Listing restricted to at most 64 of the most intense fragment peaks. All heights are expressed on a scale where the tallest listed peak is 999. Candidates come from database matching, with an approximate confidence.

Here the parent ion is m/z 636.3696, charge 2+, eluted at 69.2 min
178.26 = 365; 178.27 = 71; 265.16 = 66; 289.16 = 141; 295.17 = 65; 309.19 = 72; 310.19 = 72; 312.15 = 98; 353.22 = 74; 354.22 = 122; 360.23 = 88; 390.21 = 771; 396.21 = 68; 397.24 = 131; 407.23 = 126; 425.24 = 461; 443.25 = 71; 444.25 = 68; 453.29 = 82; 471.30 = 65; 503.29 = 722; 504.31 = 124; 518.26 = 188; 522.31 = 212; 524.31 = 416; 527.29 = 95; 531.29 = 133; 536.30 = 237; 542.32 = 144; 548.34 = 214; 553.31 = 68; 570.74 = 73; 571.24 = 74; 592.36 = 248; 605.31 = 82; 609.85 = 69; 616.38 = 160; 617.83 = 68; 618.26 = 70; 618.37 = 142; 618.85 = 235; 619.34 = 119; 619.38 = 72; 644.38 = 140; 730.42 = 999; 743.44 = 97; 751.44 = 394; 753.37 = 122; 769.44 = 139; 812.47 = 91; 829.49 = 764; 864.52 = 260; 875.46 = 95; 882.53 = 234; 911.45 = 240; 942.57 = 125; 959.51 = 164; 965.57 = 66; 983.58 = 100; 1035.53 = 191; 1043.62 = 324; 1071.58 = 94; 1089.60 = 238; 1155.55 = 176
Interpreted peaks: 289.16 (y2 +NR), 390.21 (y3 +T), 503.29 (y4 +L), 616.38 (y5 +I), 730.42 (y6 +N), 829.49 (y7 +V), 942.57 (y8 +I), 1043.62 (y9 +T), 522.31 (y9(2+)), 443.25 (b4), 542.32 (b5 +V), 769.44 (b7 +NI), 882.53 (b8 +L), 983.58 (b9 +T), 812.47 (y7-17), 312.15 (b3-18), 425.24 (b4-18), 524.31 (b5-18), 751.44 (b7-18), 864.52 (b8-18), 965.57 (b9-18)
Best hit: EVTIVNILTNR
How sure: confident, 99%
Modified residues: none
Molecular formula: C55H98N16O18
Calculated mass: 1270.7245 Da
Matched intensity: 55%
Bonds covered: 8 of 10
Protein match: Annexin A2 (ANXA2, P07355)
Residues: 53-63
Species: Homo sapiens
Probably co-isolated: EAISEVLQDLR (2+, m/z 636.84): 531.29 (y4), 644.38 (y5), 743.44 (y6), 959.51 (y8)

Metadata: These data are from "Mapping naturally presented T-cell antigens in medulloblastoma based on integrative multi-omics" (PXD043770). The sample was sourced from Homo sapiens. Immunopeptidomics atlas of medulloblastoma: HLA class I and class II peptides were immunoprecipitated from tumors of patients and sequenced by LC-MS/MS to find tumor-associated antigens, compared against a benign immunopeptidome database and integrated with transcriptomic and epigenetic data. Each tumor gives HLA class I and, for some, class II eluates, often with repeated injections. Sample details: material: brain tumor tissue; clinical group: medulloblastoma; extract: HLA class I immunoprecipitation (W6/32). Note that the peptides were measured with no protease digestion. Data were collected with CID fragmentation on Orbitrap Fusion Lumos.